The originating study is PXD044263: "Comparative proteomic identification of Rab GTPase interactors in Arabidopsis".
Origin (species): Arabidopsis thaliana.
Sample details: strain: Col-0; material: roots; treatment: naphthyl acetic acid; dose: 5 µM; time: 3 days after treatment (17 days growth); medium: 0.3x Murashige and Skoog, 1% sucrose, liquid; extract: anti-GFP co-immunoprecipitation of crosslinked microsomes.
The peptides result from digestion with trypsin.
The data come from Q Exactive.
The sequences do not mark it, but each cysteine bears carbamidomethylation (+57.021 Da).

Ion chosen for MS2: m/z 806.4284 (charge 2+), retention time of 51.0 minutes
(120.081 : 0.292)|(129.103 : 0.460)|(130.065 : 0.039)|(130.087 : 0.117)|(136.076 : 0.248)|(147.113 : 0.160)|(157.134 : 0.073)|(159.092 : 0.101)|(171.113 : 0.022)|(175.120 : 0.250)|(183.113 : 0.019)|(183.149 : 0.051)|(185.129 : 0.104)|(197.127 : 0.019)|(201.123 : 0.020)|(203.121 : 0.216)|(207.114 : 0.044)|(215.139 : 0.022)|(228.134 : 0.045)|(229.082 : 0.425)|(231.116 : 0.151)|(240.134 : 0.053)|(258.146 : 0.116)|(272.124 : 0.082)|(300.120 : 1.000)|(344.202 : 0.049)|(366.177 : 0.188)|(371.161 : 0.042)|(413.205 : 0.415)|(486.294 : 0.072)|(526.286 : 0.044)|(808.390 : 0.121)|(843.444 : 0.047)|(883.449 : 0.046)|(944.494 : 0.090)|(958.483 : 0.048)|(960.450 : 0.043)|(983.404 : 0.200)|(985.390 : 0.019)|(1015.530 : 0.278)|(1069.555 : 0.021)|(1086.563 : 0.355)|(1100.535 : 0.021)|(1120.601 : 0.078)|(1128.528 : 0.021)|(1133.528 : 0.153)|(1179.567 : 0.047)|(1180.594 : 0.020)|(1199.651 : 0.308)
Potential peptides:
  [Formyl]-AEAILAATNNRPTNK, probability 85%
PTMs: formylation on the N-terminus; Chemical formula: C67H114N22O24; Precursor mass error: +2.9 ppm; Matched intensity: 58%; Cleavages seen: 9 of 14; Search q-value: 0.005
Peak identities: 300.120 [b3], 129.103 [y1-H2O], 229.082 [b2], 413.205 [b4], 1086.563 [y10], 1199.651 [y11], 1015.530 [y9], 147.113 [y1], 130.087 [y1-NH3], 185.129 [AI internal], 944.494 [y8], 272.124 [a3], 157.134 [AI-CO internal], 843.444 [y7], 883.449 [b9], 526.286 [b5]